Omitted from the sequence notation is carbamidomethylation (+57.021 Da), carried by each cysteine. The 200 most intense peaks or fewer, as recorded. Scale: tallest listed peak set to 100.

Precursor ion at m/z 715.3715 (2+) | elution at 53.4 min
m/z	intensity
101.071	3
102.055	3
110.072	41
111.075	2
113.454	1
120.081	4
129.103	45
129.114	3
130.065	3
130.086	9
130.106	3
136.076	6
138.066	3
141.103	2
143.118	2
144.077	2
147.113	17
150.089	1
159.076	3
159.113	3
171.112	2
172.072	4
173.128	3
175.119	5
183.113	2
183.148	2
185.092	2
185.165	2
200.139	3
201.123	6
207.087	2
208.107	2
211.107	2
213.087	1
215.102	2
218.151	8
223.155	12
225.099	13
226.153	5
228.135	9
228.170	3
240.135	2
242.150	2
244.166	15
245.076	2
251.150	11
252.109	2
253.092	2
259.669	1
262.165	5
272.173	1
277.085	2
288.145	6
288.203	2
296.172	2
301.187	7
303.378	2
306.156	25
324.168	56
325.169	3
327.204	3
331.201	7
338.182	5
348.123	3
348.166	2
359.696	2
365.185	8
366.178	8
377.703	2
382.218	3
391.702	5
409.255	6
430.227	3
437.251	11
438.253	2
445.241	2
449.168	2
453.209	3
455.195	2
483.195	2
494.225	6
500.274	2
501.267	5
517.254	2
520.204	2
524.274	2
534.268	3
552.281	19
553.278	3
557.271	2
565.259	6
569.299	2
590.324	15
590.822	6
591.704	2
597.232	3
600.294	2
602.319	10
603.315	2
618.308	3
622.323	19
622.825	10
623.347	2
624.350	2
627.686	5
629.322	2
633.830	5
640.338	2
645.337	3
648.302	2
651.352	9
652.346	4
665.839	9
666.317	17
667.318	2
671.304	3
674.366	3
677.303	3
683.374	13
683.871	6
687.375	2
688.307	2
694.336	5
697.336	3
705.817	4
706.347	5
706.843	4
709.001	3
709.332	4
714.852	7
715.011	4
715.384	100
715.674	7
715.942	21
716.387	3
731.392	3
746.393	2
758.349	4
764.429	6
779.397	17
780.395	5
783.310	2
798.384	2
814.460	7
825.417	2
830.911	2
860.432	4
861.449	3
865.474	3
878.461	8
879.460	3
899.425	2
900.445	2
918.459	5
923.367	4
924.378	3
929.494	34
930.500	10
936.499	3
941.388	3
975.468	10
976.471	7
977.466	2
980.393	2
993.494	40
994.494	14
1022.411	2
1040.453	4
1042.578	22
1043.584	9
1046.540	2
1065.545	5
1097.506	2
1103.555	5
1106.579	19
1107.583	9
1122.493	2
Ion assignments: 147.11 -> y1 | 218.15 -> y2 | 365.19 -> y3 | 494.23 -> y4 | 565.26 -> y5 | 666.32 -> y6 | 779.40 -> y7 | 878.46 -> y8 | 993.49 -> y9 | 1106.58 -> y10 | 622.32 -> y11²⁺ | 665.84 -> y12²⁺ | 324.17 -> b3 | 437.25 -> b4 | 552.28 -> b5 | 651.35 -> b6 | 764.43 -> b7 | 865.47 -> b8 | 936.50 -> b9 | 1065.55 -> b10 | 129.10 -> y1-H2O | 130.09 -> y1-NH3 | 200.14 -> y2-H2O | 201.12 -> y2-NH3 | 301.19 -> y3-CH4SO | 348.17 -> y3-NH3 | 430.23 -> y4-CH4SO | 501.27 -> y5-CH4SO | 602.32 -> y6-CH4SO | 648.30 -> y6-H2O | 861.45 -> y8-NH3 | 929.49 -> y9-CH4SO | 975.47 -> y9-H2O | 1042.58 -> y10-CH4SO | 590.32 -> y11-CH4SO²⁺ | 306.16 -> b3-H2O | 534.27 -> b5-H2O | 524.27 -> b10-H2O²⁺ | 159.11 -> a2 | 296.17 -> a3 | 409.26 -> a4 | 683.37 -> p-CH4SO²⁺ | 207.09 -> SH-H2O internal | 215.10 -> DV internal | 223.16 -> HI-CO internal | 225.10 -> SH internal | 251.15 -> HI internal | 277.09 -> EM(ox) internal | 338.18 -> SHI internal | 348.12 -> AEM(ox) internal | 366.18 -> HID internal | 449.17 -> TAEM(ox) internal | 453.21 -> SHID internal | 102.06 -> imm E | 110.07 -> imm H | 111.08 -> imm H isotope | 325.17 -> b3 isotope | 438.25 -> b4 isotope | 590.82 -> y11-CH4SO²⁺ isotope | 622.83 -> y11²⁺ isotope | 667.32 -> y6 isotope | 683.87 -> p-CH4SO²⁺ isotope | 780.40 -> y7 isotope | 879.46 -> y8 isotope | 930.50 -> y9-CH4SO isotope | 976.47 -> y9-H2O isotope | 977.47 -> y9-H2O 2nd isotope | 994.49 -> y9 isotope | 1043.58 -> y10-CH4SO isotope | 1107.58 -> y10 isotope
Best hit: VSHIDVITAEM(ox)AK, confident, 99%
Elemental formula: C61H104N16O21S | Error: +0.1 ppm | Bonds covered: 12 of 12 | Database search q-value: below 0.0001 | From protein: Structural maintenance of chromosomes protein 3 (SMC3, Q9UQE7) | Measured neutral mass: 1428.728 Da | Order taken from the database: none

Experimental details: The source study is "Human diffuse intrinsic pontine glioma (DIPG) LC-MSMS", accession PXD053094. The sample derives from Homo sapiens. Sample conditions: material: anti-Flag immunoprecipitate from whole-cell lysate; extract: Flag affinity pull-down, SDS-PAGE gel bands. The proteins were cleaved with trypsin. Spectra were acquired by HCD fragmentation; the instrument was Q Exactive HF.